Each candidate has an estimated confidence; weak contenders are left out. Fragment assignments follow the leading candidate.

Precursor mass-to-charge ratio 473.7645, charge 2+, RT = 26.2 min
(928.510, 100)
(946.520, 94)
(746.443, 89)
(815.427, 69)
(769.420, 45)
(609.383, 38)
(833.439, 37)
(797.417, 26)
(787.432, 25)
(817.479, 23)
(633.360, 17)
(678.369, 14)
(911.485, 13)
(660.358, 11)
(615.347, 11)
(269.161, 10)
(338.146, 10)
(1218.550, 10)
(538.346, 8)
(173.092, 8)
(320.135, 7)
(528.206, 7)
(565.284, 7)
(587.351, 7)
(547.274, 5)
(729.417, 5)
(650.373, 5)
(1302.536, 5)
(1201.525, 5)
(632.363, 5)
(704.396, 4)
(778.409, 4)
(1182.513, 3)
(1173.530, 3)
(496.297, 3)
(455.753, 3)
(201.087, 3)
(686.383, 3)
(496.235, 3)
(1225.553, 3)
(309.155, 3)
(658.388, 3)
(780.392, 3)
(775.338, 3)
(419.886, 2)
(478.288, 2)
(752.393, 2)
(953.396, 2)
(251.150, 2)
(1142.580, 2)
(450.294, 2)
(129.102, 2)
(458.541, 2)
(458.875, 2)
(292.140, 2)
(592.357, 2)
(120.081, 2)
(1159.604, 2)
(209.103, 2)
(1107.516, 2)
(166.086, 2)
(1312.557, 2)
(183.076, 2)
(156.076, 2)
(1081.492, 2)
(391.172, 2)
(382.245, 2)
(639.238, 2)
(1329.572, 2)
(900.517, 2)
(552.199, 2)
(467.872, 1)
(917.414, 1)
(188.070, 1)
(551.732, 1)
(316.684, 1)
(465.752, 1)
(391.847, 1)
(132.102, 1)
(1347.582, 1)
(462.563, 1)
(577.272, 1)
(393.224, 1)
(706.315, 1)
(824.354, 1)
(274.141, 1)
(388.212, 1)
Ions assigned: y1 +L at 132.102 | y2 +H at 269.161 | y3 +I at 382.245 | y4 +R at 538.346 | y5 +A at 609.383 | y6 +H at 746.443 | y7 +A at 817.479 | b2 +EA at 201.087 | b3 +H at 338.146 | b5 +AR at 565.284 | b6 +I at 678.369 | b7 +H at 815.427 | y2-H2O at 251.150 | y5-NH3 at 592.357 | y6-NH3 at 729.417 | b2-H2O at 183.076 | b3-H2O at 320.135 | b4-H2O at 391.172 | b5-H2O at 547.274 | b5-H2O++ at 274.141 | b6-H2O at 660.358 | b7-H2O at 797.417 | a2 at 173.092 | a6 at 650.373 | a7 at 787.432 | precursor at 946.520 | int(AH) at 209.103 | int(HARI) at 478.288
Likeliest peptide: EAHARIHL [confident]
Modified residues: none | Elemental formula: C41H67N15O11 | Calculated mass: 945.5144 Da | Error: -0.0 ppm | Share of listed intensity explained: 57% | Bond coverage: 7 of 7 | Source protein: DNA replication licensing factor MCM2 (MCM2, P49736) | Position in protein: 775-782 | Organism: Homo sapiens | Residues the ladder does not order: none

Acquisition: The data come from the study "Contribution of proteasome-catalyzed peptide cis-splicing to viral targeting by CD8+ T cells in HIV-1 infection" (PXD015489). The material is from Homo sapiens. Enzyme field: none; sample not digested. The instrument in this experiment was Orbitrap Fusion Lumos.